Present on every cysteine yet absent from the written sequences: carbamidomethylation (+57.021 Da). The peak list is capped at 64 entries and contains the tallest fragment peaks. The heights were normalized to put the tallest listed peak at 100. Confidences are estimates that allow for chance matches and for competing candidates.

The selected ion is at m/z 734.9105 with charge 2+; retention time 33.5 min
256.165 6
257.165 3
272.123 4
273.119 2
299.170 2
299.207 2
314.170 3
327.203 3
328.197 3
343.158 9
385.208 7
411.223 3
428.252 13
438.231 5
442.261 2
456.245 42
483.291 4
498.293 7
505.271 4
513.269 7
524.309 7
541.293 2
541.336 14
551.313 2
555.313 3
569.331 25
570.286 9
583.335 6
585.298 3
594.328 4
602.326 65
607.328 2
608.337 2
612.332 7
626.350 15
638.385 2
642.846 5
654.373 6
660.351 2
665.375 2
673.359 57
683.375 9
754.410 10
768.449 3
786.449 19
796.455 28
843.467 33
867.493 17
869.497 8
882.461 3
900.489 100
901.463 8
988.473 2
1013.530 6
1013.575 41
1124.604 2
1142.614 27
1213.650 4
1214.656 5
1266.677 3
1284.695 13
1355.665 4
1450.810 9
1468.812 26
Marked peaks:
505.271: y4
602.326: y5 +P
673.359: y6 +A
786.449: y7 +L
843.467: y8 +G
900.489: y9 +G
1013.575: y10 +L
1142.614: y11 +E
1213.650: y12 +A
607.328: y12^2
1284.695: y13 +A
642.846: y13^2
256.165: b3 +IAA
327.203: b4 +A
456.245: b5 +E
569.331: b6 +L
626.350: b7 +G
683.375: b8 +G
796.455: b9 +L
867.493: b10 +A
585.298: y5-17
385.208: y7-17^2
1124.604: y11-18
1266.677: y13-18
438.231: b5-18
551.313: b6-18
608.337: b7-18
299.207: a4
428.252: a5
541.336: a6
1468.812: precursor
272.123: internal AAE
299.170: internal GGLA
314.170: internal AEL
343.158: internal AAAE
1214.656: y12 13C
Possible peptides:
- IAAAELGGLAPTQTR (confidence 99%)
Mods: none; Theoretical neutral mass: 1467.8045 Da; Precursor mass error: +1.3 ppm; Intensity explained: 82%; Bond coverage: 10 of 14; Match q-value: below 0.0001; Protein: histidine kinase (CCNA_03675, A0A0H3CCT3); Protein's organism: Caulobacter vibrioides

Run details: Sample source (organism): Caulobacter vibrioides NA1000. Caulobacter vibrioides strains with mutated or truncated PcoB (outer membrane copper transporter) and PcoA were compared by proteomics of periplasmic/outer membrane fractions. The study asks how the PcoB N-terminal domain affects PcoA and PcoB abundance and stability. Sample conditions: strain: NA1000; medium: PYE. The proteins had been digested by trypsin. The measurements were made on timsTOF Pro.